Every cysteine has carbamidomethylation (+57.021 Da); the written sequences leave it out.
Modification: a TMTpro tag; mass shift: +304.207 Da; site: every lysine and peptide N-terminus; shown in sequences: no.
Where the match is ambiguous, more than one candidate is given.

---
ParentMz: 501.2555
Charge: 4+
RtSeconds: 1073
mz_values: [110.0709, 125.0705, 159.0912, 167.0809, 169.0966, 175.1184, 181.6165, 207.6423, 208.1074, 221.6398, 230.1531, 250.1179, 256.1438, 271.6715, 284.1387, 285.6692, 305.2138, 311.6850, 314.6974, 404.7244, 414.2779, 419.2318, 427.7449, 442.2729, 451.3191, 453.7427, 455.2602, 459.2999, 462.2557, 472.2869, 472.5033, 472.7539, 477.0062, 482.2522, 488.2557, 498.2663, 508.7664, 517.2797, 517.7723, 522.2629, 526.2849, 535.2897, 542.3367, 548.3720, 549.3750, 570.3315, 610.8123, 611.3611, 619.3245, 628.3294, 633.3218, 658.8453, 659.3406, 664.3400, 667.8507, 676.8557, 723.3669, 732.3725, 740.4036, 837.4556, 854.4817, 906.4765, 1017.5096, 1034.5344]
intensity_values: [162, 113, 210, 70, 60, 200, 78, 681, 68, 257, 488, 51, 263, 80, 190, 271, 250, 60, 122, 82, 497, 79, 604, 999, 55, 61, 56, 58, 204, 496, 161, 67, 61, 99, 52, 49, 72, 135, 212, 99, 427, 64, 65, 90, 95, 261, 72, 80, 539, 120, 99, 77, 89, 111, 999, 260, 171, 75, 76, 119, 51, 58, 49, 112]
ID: HQPWQS[Phospho]PERPLSR
Confidence in the match: very high, 99%
Molecular formula: C79[13C]7H134N25[15N]2O26P
Calculated monoisotopic mass: 2000.9906 Da
Precursor error: +1.1 ppm
Bonds covered: 6 of 12
Protein: Zinc phosphodiesterase ELAC protein 2 (ELAC2, Q9BQ52)
Location: 194-206
Species: Homo sapiens
Residues the ladder does not order: P3-S6, P7-E8, P10-S12
Interpreted peaks:
mz,ion
110.0709,immonium H
159.0912,immonium W
175.1184,y1
221.6398,b1^2
256.1438,internal PW-CO
284.1387,internal PW
285.6692,b2^2
305.2138,cleaved tag
314.6974,y5^2
414.2779,a1
419.2318,y7-NH3^2
427.7449,y7^2
442.2729,b1
455.2602,y4-NH3
462.2557,y8-H3PO4^2
472.2869,y4
526.2849,y9-H3PO4^2
542.3367,a2
570.3315,b2
611.3611,y5-NH3
619.3245,y10-H3PO4^2
667.8507,y11-H3PO4^2
740.4036,y6-NH3
837.4556,y7-NH3
854.4817,y7

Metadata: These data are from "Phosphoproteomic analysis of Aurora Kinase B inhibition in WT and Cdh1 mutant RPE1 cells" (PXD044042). Source organism: Homo sapiens. Experimental condition: strain: RPE1; material: cells; tmt mix: wild type and Cdh1 mutant, barasertib and untreated. The protein sample was treated with trypsin for digestion. Tandem mass spectra were obtained on Orbitrap Eclipse by means of HCD fragmentation.